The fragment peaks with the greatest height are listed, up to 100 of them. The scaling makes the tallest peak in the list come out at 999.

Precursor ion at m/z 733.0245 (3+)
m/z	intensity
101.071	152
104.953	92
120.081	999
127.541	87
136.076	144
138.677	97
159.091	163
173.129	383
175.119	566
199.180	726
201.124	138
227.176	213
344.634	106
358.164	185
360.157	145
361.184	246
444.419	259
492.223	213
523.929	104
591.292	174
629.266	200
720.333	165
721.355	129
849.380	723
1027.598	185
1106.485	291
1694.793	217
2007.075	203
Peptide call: IIEGPFDTFAGTVEEVMADR, 0.90
Molecular formula: C97H149N23O33S
Intensity explained: 67%
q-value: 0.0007
Source protein: Transcription termination/antitermination protein NusG (nusG, A0AA87TGF6)
Residues: 139-158
Fragment assignments: 120.081 immonium F | 173.129 internal TV-CO | 175.119 y1 | 199.180 a2 | 201.124 internal TV | 227.176 b2 | 358.164 internal VEE | 360.157 internal PFD | 361.184 y3 | 492.223 y4 | 591.292 y5 | 720.333 y6 | 849.380 y7

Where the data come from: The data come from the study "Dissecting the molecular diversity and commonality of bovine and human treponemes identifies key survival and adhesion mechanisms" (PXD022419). Conditions of this sample: material: cell pellet. Digestion: trypsin. Instrument: Q Exactive.